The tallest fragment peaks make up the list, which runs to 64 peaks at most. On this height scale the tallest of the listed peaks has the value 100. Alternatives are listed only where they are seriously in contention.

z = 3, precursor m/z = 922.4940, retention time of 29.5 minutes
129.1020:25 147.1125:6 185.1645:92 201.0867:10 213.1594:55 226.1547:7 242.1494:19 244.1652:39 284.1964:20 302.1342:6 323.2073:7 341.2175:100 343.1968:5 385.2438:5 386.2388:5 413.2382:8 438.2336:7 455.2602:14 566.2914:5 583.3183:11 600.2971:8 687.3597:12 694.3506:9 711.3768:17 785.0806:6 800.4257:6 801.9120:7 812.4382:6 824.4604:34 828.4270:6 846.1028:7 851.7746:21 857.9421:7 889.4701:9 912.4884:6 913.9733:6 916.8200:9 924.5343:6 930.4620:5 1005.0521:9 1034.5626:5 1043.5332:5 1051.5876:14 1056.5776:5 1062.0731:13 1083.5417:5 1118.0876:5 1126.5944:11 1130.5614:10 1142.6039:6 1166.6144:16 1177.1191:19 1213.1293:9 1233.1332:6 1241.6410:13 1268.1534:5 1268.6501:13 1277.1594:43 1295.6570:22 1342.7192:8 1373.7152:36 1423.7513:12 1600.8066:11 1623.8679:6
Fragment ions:
129.1020	y1-H2O
147.1125	y1
185.1645	a2
201.0867	int AE
213.1594	b2
226.1547	y2-H2O
244.1652	y2
284.1964	b3
302.1342	int AET
323.2073	y3-H2O
341.2175	y3
385.2438	a4
413.2382	b4
438.2336	y4-NH3
455.2602	y4
566.2914	y5-NH3
583.3183	y5
694.3506	y6-NH3
711.3768	y6
800.4257	b15^2
812.4382	y14^2
824.4604	y7
851.7746	y23^3
857.9421	b16^2
889.4701	y24^3
912.4884	y16^2
916.8200	parent-NH3^3
1005.0521	y18^2
1034.5626	y9-NH3
1043.5332	b10
1051.5876	y9
1062.0731	y19^2
1118.0876	y20-NH3^2
1126.5944	y20^2
1142.6039	b11
1166.6144	y10
1177.1191	y21^2
1213.1293	b22^2
1233.1332	y22-NH3^2
1241.6410	y22^2
1268.1534	y23-H2O^2
1268.6501	y23-NH3^2
1277.1594	y23^2
1295.6570	y11
1342.7192	b13
1423.7513	y12
1623.8679	y14
Likeliest peptide: VIAETENGKTVTVKEDQVLQQNPPK (prob. 99%)
Modifications: none
Chemical formula: C119H201N33O42
Bond coverage: 21 of 24
Probable second peptide in the scan: IQTQPGYANTLRDAAPK [z=2] - b2 242.1494, b3 343.1968, y4 386.2388, y10 1056.5776, y13 1373.7152, b15 1600.8066

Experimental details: Sample: Homo sapiens. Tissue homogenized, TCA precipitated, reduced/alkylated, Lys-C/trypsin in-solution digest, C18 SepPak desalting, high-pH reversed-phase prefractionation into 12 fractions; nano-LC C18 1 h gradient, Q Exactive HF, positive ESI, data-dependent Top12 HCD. Experimental condition: material: right atrium biopsy; clinical group: mitral valve regurgitation; fraction: 3. enzyme=trypsin. For these spectra the fragmentation method was HCD.